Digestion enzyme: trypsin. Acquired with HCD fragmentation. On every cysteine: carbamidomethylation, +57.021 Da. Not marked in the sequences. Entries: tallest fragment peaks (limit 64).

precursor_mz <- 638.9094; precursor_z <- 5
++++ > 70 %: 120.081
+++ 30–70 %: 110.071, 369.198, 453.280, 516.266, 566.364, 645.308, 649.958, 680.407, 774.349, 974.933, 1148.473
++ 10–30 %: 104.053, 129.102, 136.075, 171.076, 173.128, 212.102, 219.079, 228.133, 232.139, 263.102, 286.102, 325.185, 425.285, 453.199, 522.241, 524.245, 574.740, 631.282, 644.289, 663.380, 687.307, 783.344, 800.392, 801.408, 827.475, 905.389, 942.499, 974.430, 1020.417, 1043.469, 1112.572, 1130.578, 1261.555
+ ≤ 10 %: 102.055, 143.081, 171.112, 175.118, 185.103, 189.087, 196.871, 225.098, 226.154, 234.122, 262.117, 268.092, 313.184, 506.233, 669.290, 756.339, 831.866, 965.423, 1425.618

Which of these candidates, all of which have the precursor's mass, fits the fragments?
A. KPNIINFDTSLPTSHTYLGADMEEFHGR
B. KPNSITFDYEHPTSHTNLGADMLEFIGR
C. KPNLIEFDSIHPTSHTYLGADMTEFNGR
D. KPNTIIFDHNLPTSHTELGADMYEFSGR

Answer: A

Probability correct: 0.99
Assigned peaks:
mz,ion
175.118,y1
232.139,y2
369.198,y3
185.103,y3++
516.266,y4
645.308,y5
774.349,y6
905.389,y7
453.199,y7++
1020.417,y8
1148.473,y10
574.740,y10++
1261.555,y11
631.282,y11++
831.866,y14++
974.430,y17++
649.958,y17+++
226.154,b2
453.280,b4
566.364,b5
680.407,b6
827.475,b7
942.499,b8
1130.578,b10
756.339,y6-H2O
965.423,y17-H2O++
663.380,b6-NH3
1112.572,b10-H2O
425.285,a4
171.076,internal TS-H2O
171.112,internal LG
189.087,internal TS
212.102,internal PN
225.098,internal SH
228.133,internal NI
234.122,internal NF-CO
262.117,internal NF
263.102,internal FD
325.185,internal PNI
524.245,internal PTSHT
687.307,internal PTSHTY
102.055,Imm-E
104.053,Imm-M
110.071,Imm-H
120.081,Imm-F
136.075,Imm-Y
974.933,y17++ iso1